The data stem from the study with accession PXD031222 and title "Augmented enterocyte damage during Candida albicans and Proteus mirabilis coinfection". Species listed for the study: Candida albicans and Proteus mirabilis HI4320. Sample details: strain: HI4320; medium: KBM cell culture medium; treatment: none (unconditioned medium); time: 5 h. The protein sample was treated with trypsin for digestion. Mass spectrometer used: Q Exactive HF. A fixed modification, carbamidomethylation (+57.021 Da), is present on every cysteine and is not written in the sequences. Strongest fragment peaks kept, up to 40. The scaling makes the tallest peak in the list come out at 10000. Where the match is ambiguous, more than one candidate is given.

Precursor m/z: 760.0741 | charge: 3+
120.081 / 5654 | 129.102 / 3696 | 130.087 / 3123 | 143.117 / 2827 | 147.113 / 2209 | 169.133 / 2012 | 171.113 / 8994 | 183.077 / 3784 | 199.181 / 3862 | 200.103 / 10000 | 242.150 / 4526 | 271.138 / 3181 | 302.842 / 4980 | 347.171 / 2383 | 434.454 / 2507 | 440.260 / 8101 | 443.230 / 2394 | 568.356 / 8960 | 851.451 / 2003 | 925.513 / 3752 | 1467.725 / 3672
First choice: VAAQLDLTPPEFALEDKPPAR
Probability correct: 90%
Competing matches: none in contention
Chemical formula: C103H164N26O32 | Calculated mass: 2277.2005 Da | Precursor mass error: -0.0 ppm | Protein match: Exported protein (PMI0667, B4ET06) | Position in protein: 227-247 | Species: Proteus mirabilis | Measured neutral mass: 2277.200 Da | Order not fixed by the main ion series: V1-A2, Q4-A13, L14-D16, P18-R21
Marked peaks: 120.081: F immonium, 143.117: a2, 171.113: b2, 200.103: internal AQ, 242.150: b3, 271.138: internal AAQ, 440.260: y4, 568.356: y5, 925.513: y8